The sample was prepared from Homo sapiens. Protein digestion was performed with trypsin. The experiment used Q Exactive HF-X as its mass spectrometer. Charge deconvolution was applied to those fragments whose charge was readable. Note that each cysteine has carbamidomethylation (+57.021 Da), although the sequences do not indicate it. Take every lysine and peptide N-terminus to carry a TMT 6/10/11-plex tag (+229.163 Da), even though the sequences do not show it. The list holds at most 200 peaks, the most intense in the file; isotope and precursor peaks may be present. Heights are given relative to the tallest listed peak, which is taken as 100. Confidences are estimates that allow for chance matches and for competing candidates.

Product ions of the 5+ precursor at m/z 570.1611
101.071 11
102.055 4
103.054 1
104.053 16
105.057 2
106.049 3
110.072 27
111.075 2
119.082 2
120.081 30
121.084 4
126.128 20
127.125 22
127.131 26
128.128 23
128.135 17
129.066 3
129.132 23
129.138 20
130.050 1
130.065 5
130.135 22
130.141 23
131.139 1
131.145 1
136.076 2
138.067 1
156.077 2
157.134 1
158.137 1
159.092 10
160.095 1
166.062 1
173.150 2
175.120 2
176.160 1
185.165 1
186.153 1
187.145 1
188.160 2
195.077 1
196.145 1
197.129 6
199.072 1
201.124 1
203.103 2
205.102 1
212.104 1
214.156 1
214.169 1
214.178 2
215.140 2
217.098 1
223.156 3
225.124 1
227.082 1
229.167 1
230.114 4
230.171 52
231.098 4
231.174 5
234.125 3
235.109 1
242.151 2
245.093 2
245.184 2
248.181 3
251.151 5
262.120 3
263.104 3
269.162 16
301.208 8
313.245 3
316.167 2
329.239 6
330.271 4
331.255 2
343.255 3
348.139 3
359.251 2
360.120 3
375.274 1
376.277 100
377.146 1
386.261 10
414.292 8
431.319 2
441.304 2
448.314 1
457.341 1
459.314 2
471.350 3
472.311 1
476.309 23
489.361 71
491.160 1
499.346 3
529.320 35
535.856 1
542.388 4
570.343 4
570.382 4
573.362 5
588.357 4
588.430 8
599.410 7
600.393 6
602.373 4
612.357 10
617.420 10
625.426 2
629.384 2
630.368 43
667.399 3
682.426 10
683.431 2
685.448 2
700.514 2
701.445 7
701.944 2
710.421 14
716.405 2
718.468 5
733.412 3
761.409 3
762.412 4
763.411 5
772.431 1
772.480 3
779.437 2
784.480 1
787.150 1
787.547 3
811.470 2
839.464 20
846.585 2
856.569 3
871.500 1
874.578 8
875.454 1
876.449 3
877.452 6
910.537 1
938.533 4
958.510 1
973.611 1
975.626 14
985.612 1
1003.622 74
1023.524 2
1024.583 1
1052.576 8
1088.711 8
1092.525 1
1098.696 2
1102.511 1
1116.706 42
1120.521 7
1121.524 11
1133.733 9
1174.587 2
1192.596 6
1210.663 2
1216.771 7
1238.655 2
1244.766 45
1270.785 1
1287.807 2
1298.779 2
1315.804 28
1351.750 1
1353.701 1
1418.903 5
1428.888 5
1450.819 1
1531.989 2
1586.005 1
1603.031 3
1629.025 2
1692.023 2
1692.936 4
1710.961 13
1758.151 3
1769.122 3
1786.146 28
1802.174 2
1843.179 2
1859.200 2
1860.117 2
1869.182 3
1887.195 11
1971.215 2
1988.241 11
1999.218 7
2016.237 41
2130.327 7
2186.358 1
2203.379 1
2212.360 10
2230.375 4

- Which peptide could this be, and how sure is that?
  #1 LKSSELQAIKTELTQIK, 99%

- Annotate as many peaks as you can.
  376.277	y1
489.361	y2
245.184	y2^2
617.420	y3
718.468	y4
1418.903	y8
1531.989	y9
1603.031	y10
343.255	b1
700.514	b2
787.547	b3
874.578	b4
1003.622	b5
1116.706	b6
1244.766	b7
1315.804	b8
1428.888	b9
1786.146	b10
1887.195	b11
2016.237	b12
2230.375	b14
359.251	y1-NH3
471.350	y2-H2O
599.410	y3-H2O
600.393	y3-NH3
701.445	y4-NH3
1586.005	y10-NH3
856.569	b4-H2O
985.612	b5-H2O
1098.696	b6-H2O
1298.779	b8-NH3
1769.122	b10-NH3
1869.182	b11-H2O
1999.218	b12-NH3
2212.360	b14-H2O
846.585	a4
975.626	a5
1088.711	a6
1216.771	a7
1287.807	a8
1758.151	a10
1859.200	a11
1988.241	a12
187.145	int(LT-CO)
197.129	int(LT-H2O)
203.103	int(TE-CO)
212.104	int(TQ-H2O)
214.156	int(LQ-CO)
215.140	int(LT)
230.114	int(TQ)
231.098	int(TE)
242.151	int(LQ)
431.319	int(KT-CO)
441.304	int(KT-H2O)
459.314	int(KT)
542.388	int(AIK)
570.343	int(KTE-H2O)
588.357	int(KTE)
101.071	imm(Q)
102.055	imm(E)
230.171	tag ion
126.128	reporter
127.125	reporter
127.131	reporter
128.128	reporter
128.135	reporter
129.132	reporter
129.138	reporter
130.135	reporter
130.141	reporter
131.139	reporter
131.145	reporter
231.174	tag ion isotope

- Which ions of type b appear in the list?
  b1, b2, b3, b4, b5, b6, b7, b8, b9, b10, b11, b12 and b14.

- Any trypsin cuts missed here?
  It contains 2, located after K2 and K10.

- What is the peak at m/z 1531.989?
  What appears at m/z 1531.989 is y9, namely the last 9 residues (IKTELTQIK), charge 1+.

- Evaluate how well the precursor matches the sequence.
  The calculated m/z equals 570.1606; accordingly, the error equals +1.0 ppm.